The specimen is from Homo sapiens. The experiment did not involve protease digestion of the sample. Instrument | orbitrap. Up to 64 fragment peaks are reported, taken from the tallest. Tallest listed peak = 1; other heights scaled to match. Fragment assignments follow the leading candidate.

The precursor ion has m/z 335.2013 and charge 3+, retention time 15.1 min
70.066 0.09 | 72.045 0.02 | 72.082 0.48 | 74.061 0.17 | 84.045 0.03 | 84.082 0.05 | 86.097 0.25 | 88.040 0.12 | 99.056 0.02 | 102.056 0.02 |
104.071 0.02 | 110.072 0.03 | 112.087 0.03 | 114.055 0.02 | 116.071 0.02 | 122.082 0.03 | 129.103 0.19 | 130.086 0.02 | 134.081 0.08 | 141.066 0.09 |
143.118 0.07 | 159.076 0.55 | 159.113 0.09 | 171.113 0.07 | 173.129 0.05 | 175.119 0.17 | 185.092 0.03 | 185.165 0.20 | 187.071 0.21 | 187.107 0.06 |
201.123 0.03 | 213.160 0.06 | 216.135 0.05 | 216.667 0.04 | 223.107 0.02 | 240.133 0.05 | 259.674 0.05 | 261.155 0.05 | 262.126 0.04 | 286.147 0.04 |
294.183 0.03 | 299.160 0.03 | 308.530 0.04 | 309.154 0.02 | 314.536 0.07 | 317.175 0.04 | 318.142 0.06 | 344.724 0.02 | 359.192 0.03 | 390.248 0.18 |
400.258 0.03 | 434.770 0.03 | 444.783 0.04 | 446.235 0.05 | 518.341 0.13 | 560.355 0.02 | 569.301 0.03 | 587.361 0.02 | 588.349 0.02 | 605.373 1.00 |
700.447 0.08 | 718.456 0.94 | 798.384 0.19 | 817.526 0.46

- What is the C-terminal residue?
  The residue is arginine (R).

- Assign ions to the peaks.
  y1 +R: 175.119
y3 +SK: 390.248
y4 +K: 518.341
y4++: 259.674
y5 +S: 605.373
y6 +L: 718.456
y7 +V: 817.526
y8++ +A: 444.783
b2 +DA: 187.071
y5-H2O: 587.361
y5-NH3: 588.349
y5-H2O++: 294.183
y6-H2O: 700.447
y7-H2O++: 400.258
a1: 88.040
a2: 159.076
int. AV-CO: 143.118
int. AV: 171.113
int. LS-CO: 173.129
int. VL-CO: 185.165
int. LS: 201.123
int. VL: 213.160
int. SK: 216.135
immonium V: 72.082
immonium K-NH3: 84.082
immonium L/I: 86.097
immonium R-NH3: 112.087

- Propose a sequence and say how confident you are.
  DAVLSKSKR - 0.99

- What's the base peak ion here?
  m/z 605.373, ion y5, the last 5 residues (SKSKR), charge 1+.